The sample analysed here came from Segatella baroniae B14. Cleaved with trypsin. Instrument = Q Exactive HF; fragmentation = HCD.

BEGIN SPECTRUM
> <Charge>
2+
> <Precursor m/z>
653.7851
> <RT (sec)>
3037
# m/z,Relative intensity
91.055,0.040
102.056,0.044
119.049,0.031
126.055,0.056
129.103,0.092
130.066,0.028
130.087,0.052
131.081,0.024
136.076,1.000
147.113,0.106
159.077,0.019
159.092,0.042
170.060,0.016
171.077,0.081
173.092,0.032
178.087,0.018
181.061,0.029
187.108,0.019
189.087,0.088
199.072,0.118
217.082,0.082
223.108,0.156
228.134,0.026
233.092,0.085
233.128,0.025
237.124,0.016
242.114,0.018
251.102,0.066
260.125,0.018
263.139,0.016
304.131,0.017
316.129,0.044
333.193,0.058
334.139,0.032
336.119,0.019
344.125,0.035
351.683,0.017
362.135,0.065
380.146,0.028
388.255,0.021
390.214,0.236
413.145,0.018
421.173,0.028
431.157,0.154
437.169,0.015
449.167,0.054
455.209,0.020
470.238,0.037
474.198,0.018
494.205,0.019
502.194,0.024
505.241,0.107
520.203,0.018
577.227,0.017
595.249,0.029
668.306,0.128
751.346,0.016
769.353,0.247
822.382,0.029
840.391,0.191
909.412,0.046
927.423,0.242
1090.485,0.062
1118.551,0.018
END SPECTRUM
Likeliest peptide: ESYSATYN(+0.98)GWK (high, 99%)
Modifications: deamidation on N8 | Monoisotopic mass: 1305.5513 Da | Precursor error: +3.3 ppm | Cleavages seen: 9 of 10 | From protein: 2-dehydro-3-deoxygluconokinase (PBR_1316, D8DWR0) | Position in protein: 243-253 | Species: Segatella baroniae
Assigned peaks:
102.056 a1
129.103 y1-H2O
130.087 y1-NH3
131.081 int. SA-CO
136.076 immonium Y
147.113 y1
159.077 int. SA
159.092 immonium W
173.092 int. AT
189.087 a2
199.072 b2-H2O
217.082 b2
223.108 int. SY-CO
233.092 int. SY-H2O
242.114 int. SAT-H2O
251.102 int. SY
260.125 int. SAT
333.193 y2
336.119 int. YN(+0.98)G
362.135 b3-H2O
380.146 b3
390.214 y3
437.169 int. TYN(+0.98)G
449.167 b4-H2O
455.209 y8-H2O++
505.241 y4
520.203 b5-H2O
668.306 y5
751.346 y6-H2O
769.353 y6
822.382 y7-H2O
840.391 y7
909.412 y8-H2O
927.423 y8
1090.485 y9